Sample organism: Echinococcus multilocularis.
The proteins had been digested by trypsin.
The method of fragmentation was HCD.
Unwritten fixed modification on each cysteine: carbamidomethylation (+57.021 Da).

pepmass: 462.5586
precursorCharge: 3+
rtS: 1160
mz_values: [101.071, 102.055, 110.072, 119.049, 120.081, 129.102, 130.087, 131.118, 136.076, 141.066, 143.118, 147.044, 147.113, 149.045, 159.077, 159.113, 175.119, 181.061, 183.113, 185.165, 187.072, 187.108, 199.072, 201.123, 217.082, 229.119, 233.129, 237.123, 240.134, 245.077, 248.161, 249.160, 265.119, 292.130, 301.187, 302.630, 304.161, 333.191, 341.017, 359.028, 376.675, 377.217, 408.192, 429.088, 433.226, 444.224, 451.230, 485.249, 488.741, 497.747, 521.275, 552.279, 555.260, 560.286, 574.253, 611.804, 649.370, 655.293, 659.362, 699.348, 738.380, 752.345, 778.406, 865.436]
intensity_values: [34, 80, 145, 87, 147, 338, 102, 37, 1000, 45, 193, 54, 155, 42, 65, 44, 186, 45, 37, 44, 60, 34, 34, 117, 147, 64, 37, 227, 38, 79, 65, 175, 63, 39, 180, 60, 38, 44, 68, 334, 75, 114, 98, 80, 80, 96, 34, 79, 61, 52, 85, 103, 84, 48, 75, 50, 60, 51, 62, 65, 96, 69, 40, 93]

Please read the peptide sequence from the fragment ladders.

Precursor neutral mass is 1384.654 Da (m/z 462.5586, charge state 3+).

y fragments, read from the C-terminus, starting with one water and one proton (19.018):
y1 147.113: +128.095 = K
y2 248.161: +101.048 = T
y3 408.192: +160.031 = C(+57.02)
y4 521.275: +113.083 = L/I
y5 649.370: +128.095 = K
y6 778.406: +129.036 = E
y7 865.436: +87.030 = S
Between the last y ion and the whole peptide (MH+): 520.23 = a gap that this step does not resolve

Partial sequence: [520.23 Da]SEKLCTK. Leu and Ile weigh the same, so both are written L.

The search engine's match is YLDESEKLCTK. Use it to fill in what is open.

520.23: YLDE, 520.217 by calculation
Its calculated mass is 1384.654 Da, and the precursor gives 1384.654.

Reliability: firm
Explained peaks: 136.076 -> immonium Y; 129.102 -> y1-H2O; 249.160 -> a2; 147.113 -> y1; 130.087 -> y1-NH3; 408.192 -> y3; 865.436 -> y7; 521.275 -> y4; 555.260 -> y9^2; 102.055 -> immonium E; 433.226 -> y7^2; 248.161 -> y2; 488.741 -> y8-H2O^2; 649.370 -> y5; 497.747 -> y8^2; 611.804 -> y10^2; 778.406 -> y6